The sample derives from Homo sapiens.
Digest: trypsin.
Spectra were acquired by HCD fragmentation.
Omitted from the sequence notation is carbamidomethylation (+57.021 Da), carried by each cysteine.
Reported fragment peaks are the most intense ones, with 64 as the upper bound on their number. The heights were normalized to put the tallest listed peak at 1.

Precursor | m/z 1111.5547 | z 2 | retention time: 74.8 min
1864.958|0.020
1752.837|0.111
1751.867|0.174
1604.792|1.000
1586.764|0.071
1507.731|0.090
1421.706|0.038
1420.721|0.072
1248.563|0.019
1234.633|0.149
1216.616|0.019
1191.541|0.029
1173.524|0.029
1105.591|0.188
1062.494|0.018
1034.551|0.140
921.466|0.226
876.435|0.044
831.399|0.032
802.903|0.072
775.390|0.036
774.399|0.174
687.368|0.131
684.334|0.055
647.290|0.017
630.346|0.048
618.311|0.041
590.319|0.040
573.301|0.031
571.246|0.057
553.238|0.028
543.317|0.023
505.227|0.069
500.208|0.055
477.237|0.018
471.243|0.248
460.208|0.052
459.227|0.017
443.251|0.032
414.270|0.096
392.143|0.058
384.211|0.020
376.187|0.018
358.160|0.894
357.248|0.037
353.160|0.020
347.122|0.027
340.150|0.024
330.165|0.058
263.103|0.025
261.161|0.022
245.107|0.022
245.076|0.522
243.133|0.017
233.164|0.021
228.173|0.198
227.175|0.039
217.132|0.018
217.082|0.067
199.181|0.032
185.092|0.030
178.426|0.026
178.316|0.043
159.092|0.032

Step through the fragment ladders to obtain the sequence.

The neutral mass of the precursor (m/z 1111.5547, 2+) is 2221.095 Da.

y ladder (C-terminus first), start = water + proton (19.018):
y? 357.248: +338.230 = a stretch of undetermined residues
y? 414.270: +57.022 = G
y? 543.317: +129.047 = E
y? 630.346: +87.029 = S
y? 687.368: +57.022 = G
y? 774.399: +87.031 = S
y? 921.466: +147.067 = F
y? 1034.551: +113.085 = L/I
y? 1105.591: +71.040 = A
y? 1234.633: +129.042 = E
y? 1420.721: +186.088 = W
y? 1604.792: +184.071 = possibly P + S (order not shown)
y? 1751.867: +147.075 = F
y? 1864.958: +113.091 = L/I
Step from the final y ion to the whole peptide (MH+): 357.14 = a stretch of undetermined residues

Reading from the N-terminal end, the b series starts at a proton (1.007):
b2 245.076: +244.069 = possibly D + E, or M(+15.99) + P (order not shown)
b3 358.160: +113.084 = L/I
b4 471.243: +113.083 = L/I
b5 618.311: +147.068 = F

Together the steps give [gap 244.069]LLF[gap 184.071]WEALFSGSEG[gap 338.230], with each open stretch written as its mass. L is written for L/I.

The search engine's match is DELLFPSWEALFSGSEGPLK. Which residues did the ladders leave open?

DE accounts for the 244.069 gap (calc. 244.070).
PS accounts for the 184.071 gap (calc. 184.085).
PLK accounts for the 338.230 gap (calc. 338.232).
Calculated mass 2221.094 Da; observed 2221.095 Da.

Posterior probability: 0.99
Labelled peaks: {"y3": 357.248, "y4": 414.270, "y5": 543.317, "y6": 630.346, "y7": 687.368, "y8": 774.399, "y9": 921.466, "y10": 1034.551, "y11": 1105.591, "y12": 1234.633, "y13": 1420.721, "y14": 1507.731, "y15": 1604.792, "y15²⁺": 802.903, "y16": 1751.867, "y16²⁺": 876.435, "y17": 1864.958, "b2": 245.076, "b3": 358.160, "b4": 471.243, "b5": 618.311, "y12-H2O": 1216.616, "b3-H2O": 340.150, "a2": 217.082, "a3": 330.165, "a4": 443.251, "a5": 590.319, "internal PS": 185.092, "internal LL-CO": 199.181, "internal LL": 227.175, "internal LF-CO": 233.164, "internal EL": 243.133, "internal LF": 261.161, "internal PSWEAL": 684.334, "imm. W": 159.092}